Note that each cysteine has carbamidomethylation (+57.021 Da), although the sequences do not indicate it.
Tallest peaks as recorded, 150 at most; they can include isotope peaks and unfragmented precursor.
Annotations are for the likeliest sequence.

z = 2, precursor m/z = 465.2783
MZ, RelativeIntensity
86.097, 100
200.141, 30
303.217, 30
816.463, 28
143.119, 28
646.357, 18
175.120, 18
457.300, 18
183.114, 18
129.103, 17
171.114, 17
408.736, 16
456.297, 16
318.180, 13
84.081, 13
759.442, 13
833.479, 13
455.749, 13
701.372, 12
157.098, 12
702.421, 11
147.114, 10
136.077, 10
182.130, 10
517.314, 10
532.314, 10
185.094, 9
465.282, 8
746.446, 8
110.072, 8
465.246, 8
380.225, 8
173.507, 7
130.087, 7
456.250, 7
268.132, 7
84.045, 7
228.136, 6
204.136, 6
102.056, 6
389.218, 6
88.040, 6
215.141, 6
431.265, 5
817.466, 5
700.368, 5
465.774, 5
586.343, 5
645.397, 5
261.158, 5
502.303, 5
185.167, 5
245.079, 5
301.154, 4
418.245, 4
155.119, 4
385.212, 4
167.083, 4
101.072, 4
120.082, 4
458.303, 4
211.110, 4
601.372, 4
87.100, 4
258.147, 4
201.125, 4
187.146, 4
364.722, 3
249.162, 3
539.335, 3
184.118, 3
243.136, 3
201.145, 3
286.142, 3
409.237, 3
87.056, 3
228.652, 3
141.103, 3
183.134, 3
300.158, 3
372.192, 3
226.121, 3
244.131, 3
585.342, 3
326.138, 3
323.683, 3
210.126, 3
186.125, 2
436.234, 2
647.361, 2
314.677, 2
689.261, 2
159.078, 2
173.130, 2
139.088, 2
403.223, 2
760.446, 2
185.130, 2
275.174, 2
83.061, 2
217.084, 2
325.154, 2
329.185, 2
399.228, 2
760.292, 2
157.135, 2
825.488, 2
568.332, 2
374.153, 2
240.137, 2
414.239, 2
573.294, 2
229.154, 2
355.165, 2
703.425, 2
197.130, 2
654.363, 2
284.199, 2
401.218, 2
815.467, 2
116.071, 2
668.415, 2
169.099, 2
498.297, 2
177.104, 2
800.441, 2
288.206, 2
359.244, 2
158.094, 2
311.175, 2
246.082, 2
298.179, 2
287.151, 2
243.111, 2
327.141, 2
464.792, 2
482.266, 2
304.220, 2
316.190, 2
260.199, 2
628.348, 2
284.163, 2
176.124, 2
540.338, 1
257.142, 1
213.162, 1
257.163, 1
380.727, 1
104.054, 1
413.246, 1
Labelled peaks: 84.045 (immonium E-H2O); 84.081 (immonium K-NH3); 86.097 (immonium L/I); 87.100 (immonium L/I isotope); 88.040 (immonium D); 102.056 (immonium E); 143.119 (a2); 158.094 (y1-NH3); 171.114 (b2); 175.120 (y1); 176.124 (y1 isotope); 284.199 (b3); 300.158 (internal GLE); 303.217 (y2); 304.220 (y2 isotope); 314.677 (y5-H2O 2+); 323.683 (y5 2+); 380.225 (y6 2+); 380.727 (y6 2+ isotope); 399.228 (internal GLEV); 401.218 (y3-NH3); 408.736 (y7 2+); 409.237 (y7 2+ isotope); 413.246 (b4); 418.245 (y3); 465.282 (precursor 2+); 517.314 (y4); 628.348 (y5-H2O); 646.357 (y5); 647.361 (y5 isotope); 759.442 (y6); 760.446 (y6 isotope); 816.463 (y7); 817.466 (y7 isotope)
Sequence: IGLEVDKR
Match probability: 99%
Runners-up: none found
PTMs: none
Formula: C40H72N12O13
Monoisotopic mass: 928.5342 Da
Mass error: +8.5 ppm
Matched intensity: 41%
Cleavages seen: 7 of 7
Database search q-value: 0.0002
Organism: Saccharomyces cerevisiae
Precursor neutral mass: 928.542 Da
Order taken from the database: none

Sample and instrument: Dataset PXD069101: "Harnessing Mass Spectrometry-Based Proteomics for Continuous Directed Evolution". The analysed material came from Saccharomyces cerevisiae. The peptides come from proteins digested with trypsin. Fragmentation type: HCD.